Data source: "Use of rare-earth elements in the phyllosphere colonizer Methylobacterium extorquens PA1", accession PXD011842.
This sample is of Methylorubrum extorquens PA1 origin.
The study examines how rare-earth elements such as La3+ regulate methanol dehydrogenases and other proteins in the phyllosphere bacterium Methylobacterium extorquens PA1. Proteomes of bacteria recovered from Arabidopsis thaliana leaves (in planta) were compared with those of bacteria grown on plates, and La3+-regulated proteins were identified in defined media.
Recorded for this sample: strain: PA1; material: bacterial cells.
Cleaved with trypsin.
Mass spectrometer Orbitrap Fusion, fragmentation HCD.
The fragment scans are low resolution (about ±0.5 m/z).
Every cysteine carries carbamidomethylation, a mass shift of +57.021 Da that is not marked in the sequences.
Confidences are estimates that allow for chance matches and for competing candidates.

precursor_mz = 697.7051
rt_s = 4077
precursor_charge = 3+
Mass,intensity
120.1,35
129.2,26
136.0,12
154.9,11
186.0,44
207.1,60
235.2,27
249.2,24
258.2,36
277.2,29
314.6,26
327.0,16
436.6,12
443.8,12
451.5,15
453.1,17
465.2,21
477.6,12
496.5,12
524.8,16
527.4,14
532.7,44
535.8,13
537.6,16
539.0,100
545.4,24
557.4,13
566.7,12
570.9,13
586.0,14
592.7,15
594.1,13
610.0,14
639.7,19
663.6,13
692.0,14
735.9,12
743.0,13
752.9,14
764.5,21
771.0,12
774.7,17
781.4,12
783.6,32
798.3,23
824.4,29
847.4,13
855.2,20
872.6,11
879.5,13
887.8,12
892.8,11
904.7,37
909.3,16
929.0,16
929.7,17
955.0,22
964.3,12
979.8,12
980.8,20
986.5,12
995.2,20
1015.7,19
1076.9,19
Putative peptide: SFTFEM[Oxidation]KQPPVTFFLKK (prob. 0.90)
Elemental formula: C101H151N21O25S | Calculated mass: 2090.0911 Da | Precursor error: +1.1 ppm | Share of listed intensity explained: 29% | Cleavages seen: 5 of 16 | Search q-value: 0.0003 | Taxon: Methylorubrum extorquens
Assignments: imm. F at 120.1 | a2 at 207.1 | b2 at 235.2 | y2-NH3 at 258.2 | y9^2+ at 539.0 | parent-H2O^3+ at 692.0 | y6 at 783.6 | b15^2+ at 909.3 | b16-H2O^2+ at 964.3 | y8 at 979.8 | b8 at 1015.7 | y9 at 1076.9